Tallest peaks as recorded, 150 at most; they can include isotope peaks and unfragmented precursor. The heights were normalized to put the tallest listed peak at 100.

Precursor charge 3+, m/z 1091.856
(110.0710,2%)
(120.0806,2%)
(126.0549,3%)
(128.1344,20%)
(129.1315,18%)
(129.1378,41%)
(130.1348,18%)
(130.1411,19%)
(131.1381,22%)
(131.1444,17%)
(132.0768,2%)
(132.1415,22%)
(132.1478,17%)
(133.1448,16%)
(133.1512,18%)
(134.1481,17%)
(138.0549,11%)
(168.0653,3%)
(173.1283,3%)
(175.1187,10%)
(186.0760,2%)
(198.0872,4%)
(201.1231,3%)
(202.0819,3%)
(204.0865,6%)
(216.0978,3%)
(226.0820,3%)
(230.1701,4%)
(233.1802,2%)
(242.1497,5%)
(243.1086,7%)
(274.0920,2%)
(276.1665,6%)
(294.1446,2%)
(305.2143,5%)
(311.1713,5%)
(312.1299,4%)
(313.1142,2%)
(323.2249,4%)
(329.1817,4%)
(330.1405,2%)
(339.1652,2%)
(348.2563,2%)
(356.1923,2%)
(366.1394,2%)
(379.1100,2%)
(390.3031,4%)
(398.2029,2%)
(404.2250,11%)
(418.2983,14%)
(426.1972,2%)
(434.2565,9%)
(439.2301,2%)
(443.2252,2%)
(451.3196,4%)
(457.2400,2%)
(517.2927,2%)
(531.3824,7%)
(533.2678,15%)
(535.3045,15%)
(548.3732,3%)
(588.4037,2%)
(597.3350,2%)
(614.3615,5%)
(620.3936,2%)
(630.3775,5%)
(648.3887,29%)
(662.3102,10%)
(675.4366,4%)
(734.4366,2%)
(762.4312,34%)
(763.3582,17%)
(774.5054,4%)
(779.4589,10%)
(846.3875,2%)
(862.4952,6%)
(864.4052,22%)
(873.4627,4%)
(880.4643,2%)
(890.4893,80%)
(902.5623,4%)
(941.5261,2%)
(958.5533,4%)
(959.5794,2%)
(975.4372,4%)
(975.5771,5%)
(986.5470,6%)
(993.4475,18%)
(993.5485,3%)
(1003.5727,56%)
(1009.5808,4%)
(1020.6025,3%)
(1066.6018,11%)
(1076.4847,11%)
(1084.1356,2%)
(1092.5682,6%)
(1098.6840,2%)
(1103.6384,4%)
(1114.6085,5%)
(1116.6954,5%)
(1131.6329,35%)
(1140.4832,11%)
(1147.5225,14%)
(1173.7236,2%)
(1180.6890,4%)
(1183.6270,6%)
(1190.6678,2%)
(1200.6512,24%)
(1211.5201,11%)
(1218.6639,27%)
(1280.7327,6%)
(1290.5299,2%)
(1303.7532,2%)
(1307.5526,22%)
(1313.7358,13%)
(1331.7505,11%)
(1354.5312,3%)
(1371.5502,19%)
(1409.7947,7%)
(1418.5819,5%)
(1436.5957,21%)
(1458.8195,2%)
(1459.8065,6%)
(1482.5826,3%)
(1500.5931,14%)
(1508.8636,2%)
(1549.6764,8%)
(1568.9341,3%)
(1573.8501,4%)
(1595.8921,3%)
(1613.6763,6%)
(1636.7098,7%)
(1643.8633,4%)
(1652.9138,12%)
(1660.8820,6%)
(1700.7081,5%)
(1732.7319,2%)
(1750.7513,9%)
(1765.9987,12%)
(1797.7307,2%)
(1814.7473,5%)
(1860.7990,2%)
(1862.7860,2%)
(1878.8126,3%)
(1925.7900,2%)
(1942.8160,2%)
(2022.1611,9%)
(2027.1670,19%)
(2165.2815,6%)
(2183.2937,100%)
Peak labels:
m/z 175.1187: y1
m/z 276.1665: y2
m/z 404.2250: y3
m/z 533.2678: y4
m/z 662.3102: y5
m/z 763.3582: y6
m/z 864.4052: y7
m/z 993.4475: y8
m/z 1140.4832: y9
m/z 1211.5201: y10
m/z 1371.5502: y11
m/z 1500.5931: y12
m/z 1613.6763: y13
m/z 1700.7081: y14
m/z 1814.7473: y15
m/z 1942.8160: y16
m/z 434.2565: b1
m/z 535.3045: b2
m/z 648.3887: b3
m/z 762.4312: b4
m/z 890.4893: b5
m/z 1003.5727: b6
m/z 1131.6329: b7
m/z 1218.6639: b8
m/z 1331.7505: b9
m/z 1459.8065: b10
m/z 1573.8501: b11
m/z 1660.8820: b12
m/z 846.3875: y7-H2O
m/z 975.4372: y8-H2O
m/z 1076.4847: y9-CH4SO
m/z 1147.5225: y10-CH4SO
m/z 1307.5526: y11-CH4SO
m/z 1354.5312: y11-NH3
m/z 1436.5957: y12-CH4SO
m/z 1482.5826: y12-H2O
m/z 1549.6764: y13-CH4SO
m/z 1636.7098: y14-CH4SO
m/z 1750.7513: y15-CH4SO
m/z 1797.7307: y15-NH3
m/z 1878.8126: y16-CH4SO
m/z 1925.7900: y16-NH3
m/z 517.2927: b2-H2O
m/z 630.3775: b3-H2O
m/z 873.4627: b5-NH3
m/z 986.5470: b6-NH3
m/z 1114.6085: b7-NH3
m/z 1200.6512: b8-H2O
m/z 1313.7358: b9-H2O
m/z 1643.8633: b12-NH3
m/z 620.3936: a3
m/z 734.4366: a4
m/z 862.4952: a5
m/z 975.5771: a6
m/z 1103.6384: a7
m/z 1190.6678: a8
m/z 1303.7532: a9
m/z 173.1283: int. SL-CO
m/z 198.0872: int. QS-H2O
m/z 201.1231: int. SL
m/z 202.0819: int. NS
m/z 216.0978: int. QS
m/z 242.1497: int. QL
m/z 243.1086: int. NQ
m/z 311.1713: int. TLN-H2O
m/z 312.1299: int. QNS-H2O
m/z 329.1817: int. TLN
m/z 330.1405: int. QNS
m/z 356.1923: int. LNQ
m/z 379.1100: int. C(cam)AM(ox)
m/z 443.2252: int. SLQN
m/z 457.2400: int. TLNQ
m/z 305.2143: cleaved tag
m/z 128.1344: reporter ion
m/z 129.1315: reporter ion
m/z 129.1378: reporter ion
m/z 130.1348: reporter ion
m/z 130.1411: reporter ion
m/z 131.1381: reporter ion
m/z 131.1444: reporter ion
m/z 132.1415: reporter ion
m/z 132.1478: reporter ion
m/z 133.1448: reporter ion
m/z 133.1512: reporter ion
m/z 134.1481: reporter ion
Assignment: (tmtpro)-ETLNQLQSLQNSLEC(cam)AM(ox)ETTEEQTR
Estimated confidence: 0.99
Competing matches: none in contention
Modified residues: a TMTpro tag on the N-terminus, carbamidomethylation on C15 and oxidation on M17 | Chemical formula: C126[13C]7H222N36[15N]2O53S2 | Matched intensity: 72% | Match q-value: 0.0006 | Organism: Rattus norvegicus | Precursor neutral mass: 3272.546 Da

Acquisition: This one is from Rattus norvegicus. Sample conditions: material: hippocampus; time: aged (70 weeks old at start); tmt mix: ethanol gavage and water gavage rats; fraction: 19. The proteins were cleaved with trypsin. Spectrometer: Q Exactive HF.